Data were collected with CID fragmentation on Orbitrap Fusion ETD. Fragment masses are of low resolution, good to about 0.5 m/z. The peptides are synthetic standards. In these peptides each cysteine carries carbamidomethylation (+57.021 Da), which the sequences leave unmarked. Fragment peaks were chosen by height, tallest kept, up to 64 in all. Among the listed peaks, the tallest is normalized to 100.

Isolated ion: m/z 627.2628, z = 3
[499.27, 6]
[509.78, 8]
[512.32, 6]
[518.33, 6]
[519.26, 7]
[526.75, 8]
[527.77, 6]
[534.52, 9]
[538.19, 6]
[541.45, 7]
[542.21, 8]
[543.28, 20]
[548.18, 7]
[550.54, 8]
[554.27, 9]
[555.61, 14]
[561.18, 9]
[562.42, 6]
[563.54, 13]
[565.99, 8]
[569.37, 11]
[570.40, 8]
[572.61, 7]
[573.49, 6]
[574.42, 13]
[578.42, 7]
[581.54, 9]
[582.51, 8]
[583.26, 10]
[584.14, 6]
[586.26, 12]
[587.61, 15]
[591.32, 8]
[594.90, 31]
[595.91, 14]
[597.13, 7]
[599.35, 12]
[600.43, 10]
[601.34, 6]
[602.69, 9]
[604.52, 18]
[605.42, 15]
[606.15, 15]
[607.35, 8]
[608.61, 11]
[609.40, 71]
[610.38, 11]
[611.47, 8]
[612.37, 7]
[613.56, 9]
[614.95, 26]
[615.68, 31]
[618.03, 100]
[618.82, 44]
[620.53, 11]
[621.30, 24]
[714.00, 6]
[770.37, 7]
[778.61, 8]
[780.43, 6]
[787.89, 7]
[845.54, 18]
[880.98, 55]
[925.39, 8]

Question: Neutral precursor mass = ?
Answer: Subtract 1.00728 from the m/z and multiply the result by 3: 1878.767 Da.

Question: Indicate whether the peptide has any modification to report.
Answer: None to report.

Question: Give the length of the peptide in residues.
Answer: It has 17 residues.

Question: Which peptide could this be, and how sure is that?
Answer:
1) FSHVDSPNSECKGEDAT - firm

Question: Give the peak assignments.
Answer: 586.26: b5, 604.52: y11++, 770.37: b7, 780.43: y7, 787.89: b14++, 845.54: b15++, 880.98: b16++

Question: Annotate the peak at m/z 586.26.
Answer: Identity of m/z 586.26: b5 - the first 5 residues (FSHVD), charge 1+.

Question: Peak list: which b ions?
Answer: b5, b7, b14, b15 and b16.